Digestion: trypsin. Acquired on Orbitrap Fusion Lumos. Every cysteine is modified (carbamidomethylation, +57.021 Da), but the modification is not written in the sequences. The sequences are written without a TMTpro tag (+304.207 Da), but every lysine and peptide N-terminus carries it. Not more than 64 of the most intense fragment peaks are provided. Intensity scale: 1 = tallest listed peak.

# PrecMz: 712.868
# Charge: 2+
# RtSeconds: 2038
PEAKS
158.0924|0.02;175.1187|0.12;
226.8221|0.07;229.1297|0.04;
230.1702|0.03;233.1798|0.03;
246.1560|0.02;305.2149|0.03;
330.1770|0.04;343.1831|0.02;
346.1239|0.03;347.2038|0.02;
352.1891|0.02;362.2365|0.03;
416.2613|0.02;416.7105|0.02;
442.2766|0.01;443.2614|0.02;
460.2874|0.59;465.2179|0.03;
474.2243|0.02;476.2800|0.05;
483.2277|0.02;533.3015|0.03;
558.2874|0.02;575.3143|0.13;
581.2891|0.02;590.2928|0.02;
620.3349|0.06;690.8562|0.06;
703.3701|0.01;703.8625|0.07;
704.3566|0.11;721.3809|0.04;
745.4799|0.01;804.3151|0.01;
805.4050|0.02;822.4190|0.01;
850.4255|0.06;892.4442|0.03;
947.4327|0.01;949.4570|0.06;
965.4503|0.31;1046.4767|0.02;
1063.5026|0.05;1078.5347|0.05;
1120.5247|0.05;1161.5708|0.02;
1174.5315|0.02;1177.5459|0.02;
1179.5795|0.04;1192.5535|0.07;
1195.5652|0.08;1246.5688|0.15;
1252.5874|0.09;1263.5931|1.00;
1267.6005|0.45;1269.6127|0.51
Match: GNGSTEDLTAR
ID confidence: 99%
Matched intensity: 43%; Cleavages seen: 10 of 10; Order not shown by the fragments: none
Assigned peaks:
158.0924: y1-NH3
175.1187: y1
229.1297: y2-NH3
246.1560: y2
305.2149: tag ion
330.1770: y3-NH3
346.1239: int. TED
347.2038: y3
362.2365: b1
442.2766: y4-H2O
443.2614: y4-NH3
460.2874: y4
476.2800: b2
533.3015: b3
558.2874: y5-NH3
575.3143: y5
620.3349: b4
703.3701: b5-H2O
703.8625: precursor-H2O^2
704.3566: y6
721.3809: b5
805.4050: y7
850.4255: b6
892.4442: y8
947.4327: b7-H2O
949.4570: y9
965.4503: b7
1046.4767: y10-NH3
1063.5026: y10
1078.5347: b8
1161.5708: b9-H2O
1179.5795: b9